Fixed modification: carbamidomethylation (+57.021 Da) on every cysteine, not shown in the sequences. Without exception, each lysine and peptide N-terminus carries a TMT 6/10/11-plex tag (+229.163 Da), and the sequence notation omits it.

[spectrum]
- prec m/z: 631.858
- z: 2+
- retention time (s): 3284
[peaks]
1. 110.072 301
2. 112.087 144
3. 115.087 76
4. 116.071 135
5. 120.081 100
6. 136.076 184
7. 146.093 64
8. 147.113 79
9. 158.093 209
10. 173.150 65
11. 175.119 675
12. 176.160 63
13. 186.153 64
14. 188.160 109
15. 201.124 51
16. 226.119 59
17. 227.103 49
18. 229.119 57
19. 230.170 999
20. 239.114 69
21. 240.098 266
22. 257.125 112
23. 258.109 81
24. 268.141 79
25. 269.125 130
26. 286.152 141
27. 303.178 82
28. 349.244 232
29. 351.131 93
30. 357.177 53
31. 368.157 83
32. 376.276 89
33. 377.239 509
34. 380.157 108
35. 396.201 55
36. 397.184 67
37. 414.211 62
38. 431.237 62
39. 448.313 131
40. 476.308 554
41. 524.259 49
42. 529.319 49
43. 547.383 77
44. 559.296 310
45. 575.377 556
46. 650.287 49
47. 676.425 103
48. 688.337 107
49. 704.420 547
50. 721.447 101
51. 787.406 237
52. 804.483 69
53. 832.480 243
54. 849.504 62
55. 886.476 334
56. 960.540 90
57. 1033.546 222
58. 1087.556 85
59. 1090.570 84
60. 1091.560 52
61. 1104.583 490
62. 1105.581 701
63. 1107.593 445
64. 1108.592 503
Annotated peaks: [(175.119, "y1"), (303.178, "y2"), (431.237, "y3"), (559.296, "y4"), (688.337, "y5"), (787.406, "y6"), (886.476, "y7"), (377.239, "b1"), (476.308, "b2"), (575.377, "b3"), (704.420, "b4"), (832.480, "b5"), (960.540, "b6"), (158.093, "y1-NH3"), (286.152, "y2-NH3"), (414.211, "y3-NH3"), (349.244, "a1"), (448.313, "a2"), (547.383, "a3"), (676.425, "a4"), (804.483, "a5"), (201.124, "VE-CO internal"), (229.119, "VE internal"), (240.098, "EQ-H2O internal"), (257.125, "QQ internal"), (258.109, "EQ internal"), (357.177, "VEQ internal"), (112.087, "Imm-R-NH3"), (120.081, "Imm-F"), (230.170, "tag ion")]
ID: FVVEQQQR (very high)
Bonds covered: 7 of 7 | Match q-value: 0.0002 | Observed mass: 1261.701 Da | Order taken from the database: none

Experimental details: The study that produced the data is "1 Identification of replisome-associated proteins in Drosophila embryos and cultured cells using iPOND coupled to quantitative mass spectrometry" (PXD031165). This sample is of Drosophila melanogaster origin. The protease used was trypsin. The experiment used HCD for fragmentation.